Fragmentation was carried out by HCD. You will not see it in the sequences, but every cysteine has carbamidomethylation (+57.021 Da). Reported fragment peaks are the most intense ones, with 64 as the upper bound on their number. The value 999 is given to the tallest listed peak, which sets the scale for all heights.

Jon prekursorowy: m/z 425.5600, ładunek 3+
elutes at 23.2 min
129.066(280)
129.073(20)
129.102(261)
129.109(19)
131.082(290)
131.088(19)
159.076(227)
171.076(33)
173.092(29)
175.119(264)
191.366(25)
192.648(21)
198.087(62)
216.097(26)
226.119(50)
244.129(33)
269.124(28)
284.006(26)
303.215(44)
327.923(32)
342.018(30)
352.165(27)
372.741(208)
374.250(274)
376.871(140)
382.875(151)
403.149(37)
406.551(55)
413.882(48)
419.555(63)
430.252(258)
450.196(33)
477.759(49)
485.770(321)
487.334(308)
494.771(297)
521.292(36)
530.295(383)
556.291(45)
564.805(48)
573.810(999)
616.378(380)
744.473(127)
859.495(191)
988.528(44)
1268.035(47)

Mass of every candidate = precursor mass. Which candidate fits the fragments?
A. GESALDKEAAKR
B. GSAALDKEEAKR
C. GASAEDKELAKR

C fits best. b and y ions with a match: 3 for A, 7 for B and 15 for C.

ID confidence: 99%
Annotation:
129.066 → b2+
131.082 → int. AS-CO
159.076 → int. AS
175.119 → y1+
198.087 → b3-H2O+
216.097 → b3+
244.129 → int. DK
269.124 → b4-H2O+
303.215 → y2+
372.741 → y6++
374.250 → y3+
382.875 → y10+++
406.551 → y11+++
419.555 → precursor-H2O+++
430.252 → y7++
485.770 → y8-H2O++
487.334 → y4+
494.771 → y8++
521.292 → y9-H2O++
530.295 → y9++
564.805 → y10-H2O++
573.810 → y10++
616.378 → y5+
744.473 → y6+
859.495 → y7+
988.528 → y8+